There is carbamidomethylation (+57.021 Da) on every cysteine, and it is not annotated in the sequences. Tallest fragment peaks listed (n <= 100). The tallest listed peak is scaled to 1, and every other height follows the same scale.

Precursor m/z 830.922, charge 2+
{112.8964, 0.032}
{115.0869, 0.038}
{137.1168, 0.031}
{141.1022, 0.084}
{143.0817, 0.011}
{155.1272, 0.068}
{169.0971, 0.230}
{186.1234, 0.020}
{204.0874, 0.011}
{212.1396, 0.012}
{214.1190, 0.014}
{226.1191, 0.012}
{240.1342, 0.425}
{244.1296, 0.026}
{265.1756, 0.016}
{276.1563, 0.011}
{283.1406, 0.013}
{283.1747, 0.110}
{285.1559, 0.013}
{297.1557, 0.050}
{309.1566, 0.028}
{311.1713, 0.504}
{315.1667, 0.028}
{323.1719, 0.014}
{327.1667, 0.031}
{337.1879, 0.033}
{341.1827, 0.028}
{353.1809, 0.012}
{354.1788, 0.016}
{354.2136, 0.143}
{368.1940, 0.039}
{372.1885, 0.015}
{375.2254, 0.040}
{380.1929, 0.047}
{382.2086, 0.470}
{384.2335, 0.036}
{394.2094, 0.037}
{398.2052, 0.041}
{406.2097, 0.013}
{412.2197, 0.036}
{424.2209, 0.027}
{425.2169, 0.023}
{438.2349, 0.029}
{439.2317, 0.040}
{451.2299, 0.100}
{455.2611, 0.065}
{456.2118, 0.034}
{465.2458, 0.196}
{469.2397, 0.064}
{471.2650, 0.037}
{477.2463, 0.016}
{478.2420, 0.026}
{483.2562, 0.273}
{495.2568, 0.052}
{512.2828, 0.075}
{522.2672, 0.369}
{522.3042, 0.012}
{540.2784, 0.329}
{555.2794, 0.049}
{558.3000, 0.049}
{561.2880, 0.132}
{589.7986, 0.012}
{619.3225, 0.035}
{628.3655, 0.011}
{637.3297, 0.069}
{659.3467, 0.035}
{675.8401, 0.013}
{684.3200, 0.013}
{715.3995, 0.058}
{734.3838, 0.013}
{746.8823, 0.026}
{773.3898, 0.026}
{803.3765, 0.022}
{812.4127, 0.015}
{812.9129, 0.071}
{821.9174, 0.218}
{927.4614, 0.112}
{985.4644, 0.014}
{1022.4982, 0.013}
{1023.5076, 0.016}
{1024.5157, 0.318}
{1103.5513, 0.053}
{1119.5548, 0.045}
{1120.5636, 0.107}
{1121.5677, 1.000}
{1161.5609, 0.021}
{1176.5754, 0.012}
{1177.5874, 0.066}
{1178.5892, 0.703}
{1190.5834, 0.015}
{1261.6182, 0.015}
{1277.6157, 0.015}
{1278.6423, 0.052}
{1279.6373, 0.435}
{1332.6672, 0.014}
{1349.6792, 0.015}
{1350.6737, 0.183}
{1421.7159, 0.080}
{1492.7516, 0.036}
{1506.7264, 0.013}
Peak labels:
y(8): 927.4614
y(9): 1024.5157
y(10): 1121.5677
y(11): 1178.5892
y(12): 1279.6373
y(13): 1350.6737
y(14): 1421.7159
y(15): 1492.7516
b(2): 169.0971
b(3): 240.1342
b(4): 311.1713
b(5): 382.2086
b(6): 483.2562
b(7): 540.2784
b(8): 637.3297
b(9): 734.3838
y(10)-H2O: 1103.5513
y(12)-H2O: 1261.6182
y(13)-H2O: 1332.6672
b(6)-H2O: 465.2458
b(7)-H2O: 522.2672
b(8)-H2O: 619.3225
a(2): 141.1022
a(3): 212.1396
a(5): 354.2136
a(6): 455.2611
a(7): 512.2828
p-H2O(2+): 821.9174
AA-CO internal: 115.0869
AA internal: 143.0817
AAA internal: 214.1190
AAT-H2O internal: 226.1191
AAT internal: 244.1296
AAAT internal: 315.1667
GPPA internal: 323.1719
ATGP internal: 327.1667
PAAAT internal: 412.2197
Top candidate: APAAATGPPATIYSEFP (0.90)
Mods: none
Monoisotopic mass: 1659.8144 Da
Backbone bonds with an ion: 8 of 16
Stretches of unproven order: A1-P2, A10-P17

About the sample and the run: Sample from Homo sapiens. Conditions of this sample: material: cells; strain: 143B.TK- and its rho0 derivative (mixed); method: SILAC labelling, Q Exactive; silac mix: rho0 cells versus parental 143B.TK- cells. The technique used to fragment the peptides was HCD.